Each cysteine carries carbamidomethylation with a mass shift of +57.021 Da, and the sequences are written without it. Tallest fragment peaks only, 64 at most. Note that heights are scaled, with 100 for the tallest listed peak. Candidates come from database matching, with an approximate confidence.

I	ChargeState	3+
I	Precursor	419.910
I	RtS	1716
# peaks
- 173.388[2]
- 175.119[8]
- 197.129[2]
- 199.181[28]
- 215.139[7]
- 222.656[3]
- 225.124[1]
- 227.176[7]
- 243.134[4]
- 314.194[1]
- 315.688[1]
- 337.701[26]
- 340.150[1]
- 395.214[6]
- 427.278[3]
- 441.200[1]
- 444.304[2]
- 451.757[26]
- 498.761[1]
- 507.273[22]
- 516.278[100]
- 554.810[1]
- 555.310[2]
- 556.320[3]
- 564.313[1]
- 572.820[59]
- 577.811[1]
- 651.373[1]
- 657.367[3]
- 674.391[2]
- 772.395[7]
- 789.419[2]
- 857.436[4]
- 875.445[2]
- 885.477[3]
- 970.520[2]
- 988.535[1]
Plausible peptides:
1) LLELDTELRR - 99%
PTMs: none | Molecular formula: C54H96N16O18 | Calculated mass: 1256.7089 Da | Share of listed intensity explained: 93% | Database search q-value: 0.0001 | Order not fixed by the main ion series: T6-E7, L8-R9
Peak assignments:
y1: 175.119
a2: 199.181
LE-CO internal: 215.139
y3(2+): 222.656
LE-H2O internal: 225.124
b2: 227.176
LE internal: 243.134
y2-NH3: 314.194
y5(2+): 337.701
y6(2+): 395.214
y3-NH3: 427.278
y3: 444.304
y7(2+): 451.757
y8-H2O(2+): 507.273
y8(2+): 516.278
y4-NH3: 556.320
y9(2+): 572.820
y5-NH3: 657.367
y5: 674.391
y6-NH3: 772.395
y6: 789.419
y7-NH3: 885.477

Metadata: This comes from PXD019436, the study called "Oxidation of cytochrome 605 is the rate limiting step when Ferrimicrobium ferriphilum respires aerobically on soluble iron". Organism of origin: Ferrimicrobium acidiphilum DSM 19497. Sample conditions: run type: fraction series; strain: DSM 19497; material: cells; fraction: basic reverse phase fraction 09. The digesting enzyme was trypsin. How were the spectra acquired? On Orbitrap Fusion, using HCD.